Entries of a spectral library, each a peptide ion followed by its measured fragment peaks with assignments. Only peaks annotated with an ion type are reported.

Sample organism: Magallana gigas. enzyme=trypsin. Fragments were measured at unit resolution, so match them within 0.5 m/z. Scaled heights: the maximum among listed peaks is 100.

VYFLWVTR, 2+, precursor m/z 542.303
235.17, 24 [a2+] | 263.20, 26 [b2+] | 276.23, 8 [y2+] | 375.34, 17 [y3+]
410.22, 20 [b3+] | 495.30, 7 [a4+] | 523.27, 26 [b4+] | 533.05, 39 [p-H2O++]
561.29, 47 [y4+] | 562.25, 10 [y4+ isotope] | 674.38, 27 [y5+] | 675.37, 6 [y5+ isotope]
681.38, 3 [a5+] | 709.37, 12 [b5+] | 710.33, 4 [b5+ isotope] | 808.41, 10 [b6+]
809.42, 4 [b6+ isotope] | 821.45, 100 [y6+] | 822.43, 28 [y6+ isotope] | 909.55, 3 [b7+]
984.46, 3 [y7+]
How sure: very high

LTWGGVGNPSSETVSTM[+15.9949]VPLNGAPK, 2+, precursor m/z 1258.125
679.46, 11 [y7-NH3+] | 696.38, 99 [y7+] | 697.41, 49 [y7+ isotope] | 767.32, 12 [b8-H2O+]
768.46, 26 [b8-NH3+] | 769.42, 16 [b8-NH3+ isotope] | 785.42, 14 [b8+] | 795.58, 23 [y8+]
942.40, 13 [y9+] | 1043.56, 16 [y10+] | 1058.41, 53 [y22++] | 1130.57, 100 [y11+]
1151.28, 37 [y23++] | 1229.71, 23 [y12+] | 1230.65, 14 [y12+ isotope] | 1330.73, 21 [y13+]
1367.66, 16 [b14-H2O+] | 1368.55, 18 [b14-NH3+] | 1369.55, 11 [b14-NH3+ isotope] | 1546.88, 14 [y15+]
1730.78, 41 [y17+] | 1802.77, 27 [b18-NH3+] | 1803.70, 18 [b18-NH3+ isotope] | 1819.86, 24 [b18+]
How sure: very high